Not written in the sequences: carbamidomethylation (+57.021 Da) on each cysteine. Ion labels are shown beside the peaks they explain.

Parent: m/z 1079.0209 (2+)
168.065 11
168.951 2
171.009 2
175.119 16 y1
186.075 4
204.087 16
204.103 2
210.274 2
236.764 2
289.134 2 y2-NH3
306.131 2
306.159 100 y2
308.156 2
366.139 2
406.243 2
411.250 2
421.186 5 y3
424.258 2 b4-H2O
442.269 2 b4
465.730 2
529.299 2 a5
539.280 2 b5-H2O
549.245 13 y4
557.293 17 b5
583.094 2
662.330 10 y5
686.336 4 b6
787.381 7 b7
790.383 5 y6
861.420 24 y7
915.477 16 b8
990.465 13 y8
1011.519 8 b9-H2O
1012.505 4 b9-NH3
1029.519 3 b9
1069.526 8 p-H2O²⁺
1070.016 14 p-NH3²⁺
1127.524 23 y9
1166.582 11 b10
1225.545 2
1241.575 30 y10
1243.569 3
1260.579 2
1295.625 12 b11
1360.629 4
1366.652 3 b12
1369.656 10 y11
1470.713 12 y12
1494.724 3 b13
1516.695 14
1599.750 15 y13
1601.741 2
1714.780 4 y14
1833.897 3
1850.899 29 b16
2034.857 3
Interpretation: KALEDETKNHEAQIQDMR as its M+1 isotope (prob. 90%)
Modified residues: none | Theoretical neutral mass: 2155.0328 Da | Share of listed intensity explained: 83% | Observed mass: 2156.027 Da (M+1 peak)

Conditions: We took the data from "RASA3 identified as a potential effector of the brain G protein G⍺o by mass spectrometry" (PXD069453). The material is from Mus musculus. Sample conditions: material: whole brain lysate immunoprecipitate; treatment: control IgG IP; extract: gel plug in-gel tryptic digest. Digestion was done with trypsin. Measured on Q Exactive Plus (HCD).